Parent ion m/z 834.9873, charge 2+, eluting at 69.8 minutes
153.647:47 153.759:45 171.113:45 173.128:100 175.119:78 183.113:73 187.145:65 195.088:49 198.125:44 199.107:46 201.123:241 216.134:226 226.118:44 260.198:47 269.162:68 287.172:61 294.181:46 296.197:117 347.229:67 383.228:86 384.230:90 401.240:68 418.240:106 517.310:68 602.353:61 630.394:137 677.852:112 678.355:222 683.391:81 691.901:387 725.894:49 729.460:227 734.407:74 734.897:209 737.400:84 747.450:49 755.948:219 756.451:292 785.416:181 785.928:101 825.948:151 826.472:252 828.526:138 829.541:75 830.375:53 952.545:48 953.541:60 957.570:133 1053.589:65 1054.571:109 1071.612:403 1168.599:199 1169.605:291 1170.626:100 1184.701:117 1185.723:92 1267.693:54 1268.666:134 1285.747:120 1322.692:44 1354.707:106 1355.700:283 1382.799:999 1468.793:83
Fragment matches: y1 = 175.119; y4 = 418.240; y5 = 517.310; y6 = 630.394; y7 = 729.460; y8 = 828.526; y9 = 957.570; y10 = 1071.612; y11 = 1184.701; y12 = 1285.747; y13 = 1382.799; y13²⁺ = 691.901; y14²⁺ = 755.948; b3 = 287.172; b4 = 384.230; y10-H2O = 1053.589; y13-NH3²⁺ = 683.391; b3-H2O = 269.162; precursor-NH3²⁺ = 826.472; internal PT-CO = 171.113; internal SK-H2O = 198.125; internal PT = 199.107; internal SK = 216.134; y14²⁺ iso1 = 756.451
Proposed sequence: ASKPTLNEVVIVSGVR (0.99)
Modified residues: none
Explained intensity: 52%
Cleavages seen: 12 of 15
Cleavage: one end was not made by the enzyme

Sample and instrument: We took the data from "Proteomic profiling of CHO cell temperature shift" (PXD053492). The sample under study is from Cricetulus griseus. Recorded for this sample: strain: CHO-K1 (monoclonal antibody producing); material: cells; medium: SFM-II; treatment: temperature shift to 31 °C. Proteins were proteolysed with trypsin. Data were collected with HCD fragmentation on Orbitrap Eclipse.